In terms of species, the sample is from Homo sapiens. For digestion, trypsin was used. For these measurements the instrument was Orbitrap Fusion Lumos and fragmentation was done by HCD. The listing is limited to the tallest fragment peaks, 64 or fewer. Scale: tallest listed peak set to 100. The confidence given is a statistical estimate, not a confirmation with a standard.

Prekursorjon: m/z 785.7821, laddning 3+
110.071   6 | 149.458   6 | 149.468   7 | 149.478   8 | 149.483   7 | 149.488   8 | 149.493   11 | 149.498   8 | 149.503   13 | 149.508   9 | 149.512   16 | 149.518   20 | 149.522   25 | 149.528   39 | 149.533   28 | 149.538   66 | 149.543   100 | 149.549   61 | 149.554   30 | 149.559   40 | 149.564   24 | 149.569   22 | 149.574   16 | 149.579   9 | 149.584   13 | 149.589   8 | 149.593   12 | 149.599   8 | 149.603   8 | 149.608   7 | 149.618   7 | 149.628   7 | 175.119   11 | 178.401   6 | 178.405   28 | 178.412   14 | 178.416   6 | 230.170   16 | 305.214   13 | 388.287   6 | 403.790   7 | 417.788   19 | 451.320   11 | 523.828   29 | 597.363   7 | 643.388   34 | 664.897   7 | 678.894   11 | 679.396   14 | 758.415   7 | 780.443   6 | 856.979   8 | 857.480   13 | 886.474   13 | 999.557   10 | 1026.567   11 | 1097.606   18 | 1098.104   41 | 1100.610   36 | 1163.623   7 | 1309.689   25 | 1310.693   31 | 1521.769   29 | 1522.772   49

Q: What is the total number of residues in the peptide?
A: 15 amino acid residues.

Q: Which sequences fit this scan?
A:
#1 [TMTpro]-PK[TMTpro]PDFYIQDINAGLR (0.99)

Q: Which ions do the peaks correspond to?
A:
175.119 y1
643.388 y6
758.415 y7
886.474 y8
999.557 y9
1309.689 y11
1521.769 y13
417.788 b2(2+)
523.828 b4(2+)
597.363 b5(2+)
678.894 b6(2+)
856.979 b9(2+)
305.214 cleaved tag
679.396 b6(2+) iso1
857.480 b9(2+) iso1
1310.693 y11 iso1
1522.772 y13 iso1

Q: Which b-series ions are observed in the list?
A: b2, b4, b5, b6 and b9.

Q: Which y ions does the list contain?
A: y1, y6, y7, y8, y9, y11 and y13.

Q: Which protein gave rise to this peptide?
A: tRNA:m(4)X modification enzyme TRM13 homolog (TRMT13, Q9NUP7), residues 85 to 99.